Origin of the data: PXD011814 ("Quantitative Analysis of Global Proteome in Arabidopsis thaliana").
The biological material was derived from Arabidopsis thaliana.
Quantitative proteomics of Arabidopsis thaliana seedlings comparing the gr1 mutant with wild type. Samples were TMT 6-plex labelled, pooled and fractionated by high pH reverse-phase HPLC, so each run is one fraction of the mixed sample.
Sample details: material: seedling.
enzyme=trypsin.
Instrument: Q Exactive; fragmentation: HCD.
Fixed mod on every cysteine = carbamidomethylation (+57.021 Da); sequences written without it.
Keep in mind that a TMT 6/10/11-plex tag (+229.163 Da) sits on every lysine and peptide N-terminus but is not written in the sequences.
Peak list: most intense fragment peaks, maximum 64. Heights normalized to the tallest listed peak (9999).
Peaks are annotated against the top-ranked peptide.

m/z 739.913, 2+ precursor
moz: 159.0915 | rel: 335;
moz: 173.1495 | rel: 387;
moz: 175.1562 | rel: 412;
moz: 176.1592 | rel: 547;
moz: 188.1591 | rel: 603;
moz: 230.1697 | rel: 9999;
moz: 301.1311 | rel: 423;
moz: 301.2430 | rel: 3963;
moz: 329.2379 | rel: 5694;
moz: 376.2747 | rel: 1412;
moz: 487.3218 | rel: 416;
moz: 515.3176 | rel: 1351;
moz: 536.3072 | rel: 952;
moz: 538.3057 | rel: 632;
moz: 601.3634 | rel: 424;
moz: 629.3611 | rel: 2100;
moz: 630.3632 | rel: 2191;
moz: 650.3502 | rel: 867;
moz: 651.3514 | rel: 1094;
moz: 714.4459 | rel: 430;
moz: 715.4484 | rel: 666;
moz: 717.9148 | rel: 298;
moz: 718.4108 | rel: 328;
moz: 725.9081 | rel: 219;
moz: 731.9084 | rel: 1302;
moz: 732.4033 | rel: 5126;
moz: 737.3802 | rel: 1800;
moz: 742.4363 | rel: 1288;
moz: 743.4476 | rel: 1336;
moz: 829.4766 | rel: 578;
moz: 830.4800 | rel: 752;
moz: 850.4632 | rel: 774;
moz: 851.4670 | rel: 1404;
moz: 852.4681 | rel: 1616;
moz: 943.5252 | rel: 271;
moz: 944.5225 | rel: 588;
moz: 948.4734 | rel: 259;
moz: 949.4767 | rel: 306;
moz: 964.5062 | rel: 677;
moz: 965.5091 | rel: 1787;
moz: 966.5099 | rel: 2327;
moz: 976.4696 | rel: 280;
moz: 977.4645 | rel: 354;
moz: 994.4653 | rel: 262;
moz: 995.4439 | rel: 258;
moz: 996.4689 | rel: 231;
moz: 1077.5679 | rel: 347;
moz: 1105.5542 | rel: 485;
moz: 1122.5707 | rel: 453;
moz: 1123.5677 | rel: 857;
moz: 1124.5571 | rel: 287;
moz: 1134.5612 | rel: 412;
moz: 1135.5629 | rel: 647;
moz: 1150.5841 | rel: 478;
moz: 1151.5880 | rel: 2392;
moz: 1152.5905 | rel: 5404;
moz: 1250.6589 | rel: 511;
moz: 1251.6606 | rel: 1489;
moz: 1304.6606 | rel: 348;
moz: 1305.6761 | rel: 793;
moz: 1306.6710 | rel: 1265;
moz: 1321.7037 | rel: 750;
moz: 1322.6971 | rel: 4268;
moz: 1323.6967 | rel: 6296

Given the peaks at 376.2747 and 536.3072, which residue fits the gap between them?
gap=160.0325; residue=cysteine (C) with carbamidomethylation; residue mass=160.0306

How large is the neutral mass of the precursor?
From (m/z − 1.00728) × 2 we get 1477.811 Da.

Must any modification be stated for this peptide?
No reportable modification.

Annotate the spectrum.
- 376.2747: y1
- 536.3072: y2
- 650.3502: y3
- 737.3802: y4
- 850.4632: y5
- 964.5062: y6
- 1150.5841: y7
- 329.2379: b1
- 515.3176: b2
- 629.3611: b3
- 829.4766: b5
- 943.5252: b6
- 301.2430: a1
- 487.3218: a2
- 601.3634: a3
- 159.0915: Imm-W
- 230.1697: tag ion

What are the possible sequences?
VWNLSNCK (99%)